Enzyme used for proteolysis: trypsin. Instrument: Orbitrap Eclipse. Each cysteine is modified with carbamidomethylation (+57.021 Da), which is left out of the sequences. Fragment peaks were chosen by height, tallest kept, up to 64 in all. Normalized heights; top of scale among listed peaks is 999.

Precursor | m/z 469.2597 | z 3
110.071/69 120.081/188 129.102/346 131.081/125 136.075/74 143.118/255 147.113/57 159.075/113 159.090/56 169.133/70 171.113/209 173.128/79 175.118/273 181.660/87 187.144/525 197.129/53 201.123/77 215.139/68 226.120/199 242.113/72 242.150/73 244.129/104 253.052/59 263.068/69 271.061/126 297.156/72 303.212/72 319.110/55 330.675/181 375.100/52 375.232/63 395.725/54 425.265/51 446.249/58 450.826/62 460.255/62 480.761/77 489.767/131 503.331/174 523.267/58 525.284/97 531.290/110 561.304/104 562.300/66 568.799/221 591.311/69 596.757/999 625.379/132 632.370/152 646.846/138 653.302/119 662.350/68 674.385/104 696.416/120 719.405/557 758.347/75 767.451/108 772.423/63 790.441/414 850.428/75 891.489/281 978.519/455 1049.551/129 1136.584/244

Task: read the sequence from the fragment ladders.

The precursor, m/z 469.2597 with charge state 3+, has neutral mass 1404.757 Da.

y fragments, read from the C-terminus, starting with one water and one proton (19.018):
y1 147.113: +128.095 = K
y2 303.212: +156.099 = R
y4 503.331: +200.119 = possibly L/I + S, or T + V (order not shown)
y5 632.370: +129.039 = E
y6 719.405: +87.035 = S
y7 790.441: +71.036 = A
y8 891.489: +101.048 = T
y9 978.519: +87.030 = S
y10 1049.551: +71.032 = A
y11 1136.584: +87.033 = S
Step from the last y ion to MH+: 269.18 = possibly L/I + R (order not shown)

Result: <gap 269.18>SASTASE<gap 200.119>RK, incomplete where a mass is shown.

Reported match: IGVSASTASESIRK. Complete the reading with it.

Gap 269.18 -> IGV (269.174)
Gap 200.119 -> SI (200.116)
The peptide's calculated mass is 1404.757 Da.

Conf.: 99%
Marked peaks:
| m/z | ion |
|---|---|
| 129.102 | y1-H2O |
| 131.081 | int SA-CO |
| 143.118 | a2 |
| 147.113 | y1 |
| 159.075 | int SA |
| 171.113 | b2 |
| 173.128 | int SI-CO |
| 201.123 | int SI |
| 226.120 | int GVS-H2O |
| 244.129 | int GVS |
| 303.212 | y2 |
| 395.725 | y7++ |
| 446.249 | y8++ |
| 480.761 | y9-H2O++ |
| 489.767 | y9++ |
| 503.331 | y4 |
| 525.284 | y10++ |
| 568.799 | y11++ |
| 632.370 | y5 |
| 646.846 | y13++ |
| 719.405 | y6 |
| 772.423 | y7-H2O |
| 790.441 | y7 |
| 891.489 | y8 |
| 978.519 | y9 |
| 1049.551 | y10 |
| 1136.584 | y11 |
Likely interfering peptide: GLAATVIHR [z=2] - y1 175.118, b3 242.150, y3 425.265, y5 625.379, y6 696.416, y7 767.451